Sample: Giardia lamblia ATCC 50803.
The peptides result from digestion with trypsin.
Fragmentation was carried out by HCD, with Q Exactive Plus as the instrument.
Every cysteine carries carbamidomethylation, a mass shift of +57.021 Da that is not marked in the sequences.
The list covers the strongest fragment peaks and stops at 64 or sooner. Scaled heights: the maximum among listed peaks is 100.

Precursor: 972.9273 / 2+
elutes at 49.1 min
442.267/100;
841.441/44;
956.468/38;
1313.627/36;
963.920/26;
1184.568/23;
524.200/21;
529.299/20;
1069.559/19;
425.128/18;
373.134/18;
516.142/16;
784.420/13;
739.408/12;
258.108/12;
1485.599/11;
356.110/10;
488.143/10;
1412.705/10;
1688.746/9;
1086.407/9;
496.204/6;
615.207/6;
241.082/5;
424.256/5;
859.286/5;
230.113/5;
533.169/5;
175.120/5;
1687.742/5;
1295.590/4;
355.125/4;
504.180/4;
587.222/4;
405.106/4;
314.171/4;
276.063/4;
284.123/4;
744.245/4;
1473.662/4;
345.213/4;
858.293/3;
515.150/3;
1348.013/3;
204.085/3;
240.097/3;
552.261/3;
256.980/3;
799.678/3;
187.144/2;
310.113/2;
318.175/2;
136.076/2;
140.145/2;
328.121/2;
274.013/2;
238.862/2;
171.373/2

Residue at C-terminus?
Residue: lysine (K).

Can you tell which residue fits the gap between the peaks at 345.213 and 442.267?
Here the gap is 97.054, a match for proline (P) with its residue mass of 97.053.

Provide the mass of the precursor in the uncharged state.
The m/z less the proton mass (1.00728), all multiplied by 2, is 1943.840 Da.

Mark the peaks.
230.113 [a2] | 240.097 [b2-18] | 241.082 [b2-17] | 258.108 [b2] | 276.063 [int. DC] | 345.213 [y3] | 355.125 [b3-18] | 356.110 [b3-17] | 373.134 [b3] | 405.106 [int. EDC] | 424.256 [y4-18] | 442.267 [y4] | 515.150 [b4-18] | 516.142 [b4-17] | 529.299 [y5] | 533.169 [b4] | 615.207 [b5-17] | 744.245 [b6-17] | 784.420 [y8] | 841.441 [y9] | 858.293 [b7-18] | 859.286 [b7-17] | 956.468 [y10] | 963.920 [precursor-18^2+] | 1069.559 [y11] | 1086.407 [b9-18] | 1184.568 [y12] | 1295.590 [y13-18] | 1313.627 [y13] | 1412.705 [y14] | 1485.599 [b14-18] | 1687.742 [y16] | 1688.746 [y16 13C]

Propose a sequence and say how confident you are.
QEDCVEDLDGPSASPPTK
Posterior probability: 99%